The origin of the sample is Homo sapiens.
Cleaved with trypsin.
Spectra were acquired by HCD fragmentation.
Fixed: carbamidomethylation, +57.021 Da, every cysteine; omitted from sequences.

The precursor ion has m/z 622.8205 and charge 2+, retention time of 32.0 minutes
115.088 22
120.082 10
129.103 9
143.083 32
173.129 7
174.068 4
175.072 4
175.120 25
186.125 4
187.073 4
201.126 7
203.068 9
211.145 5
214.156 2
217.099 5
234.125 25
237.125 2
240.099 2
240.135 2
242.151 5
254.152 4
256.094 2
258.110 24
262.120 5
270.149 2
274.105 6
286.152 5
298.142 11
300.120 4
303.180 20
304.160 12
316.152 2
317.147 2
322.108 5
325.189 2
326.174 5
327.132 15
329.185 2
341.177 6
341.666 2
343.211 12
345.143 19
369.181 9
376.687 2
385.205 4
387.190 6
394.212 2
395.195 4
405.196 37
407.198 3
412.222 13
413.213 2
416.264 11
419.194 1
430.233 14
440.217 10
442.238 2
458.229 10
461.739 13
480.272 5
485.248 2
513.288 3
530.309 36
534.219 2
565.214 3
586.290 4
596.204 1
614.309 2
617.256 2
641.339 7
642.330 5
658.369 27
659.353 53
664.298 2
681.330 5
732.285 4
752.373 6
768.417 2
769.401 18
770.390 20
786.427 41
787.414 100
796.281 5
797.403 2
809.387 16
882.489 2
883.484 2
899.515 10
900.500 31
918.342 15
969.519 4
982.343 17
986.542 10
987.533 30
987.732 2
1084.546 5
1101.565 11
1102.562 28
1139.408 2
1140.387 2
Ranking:
- AADSLQQ[Deamidated]NLQR, 95%
Modified residues: deamidation on Q7
Share of listed intensity explained: 58%
Protein: Lysine-rich nucleolar protein 1 (KNOP1, Q1ED39)
Location: 408-418
Species: Homo sapiens
Measured neutral mass: 1243.626 Da
Labelled peaks: a2 115.088, b2 143.083, int. SL-28 173.129, int. DS-28 175.072, y1 175.120, int. AD 187.073, int. SL 201.126, int. DS 203.068, int. LQ-28 214.156, b3-18 240.099, int. LQ 242.151, int. ADS-18 256.094, b3 258.110, int. ADS 274.105, y2-17 286.152, int. DSL-18 298.142, y2 303.180, int. DSL 316.152, a4 317.147, b4-18 327.132, int. SLQ 329.185, b4 345.143, int. ADSL 387.190, y6(2+) 394.212, y3 416.264, a5 430.233, b5-18 440.217, y7-17(2+) 442.238, b5 458.229, y4-17 513.288, y4 530.309, b6 586.290, parent-17(2+) 614.309, y5-17 642.330, y5 659.353, y6-17 770.390, y6 787.414, y7 900.500, y8-18 969.519, y8 987.533, y9-18 1084.546, y9 1102.562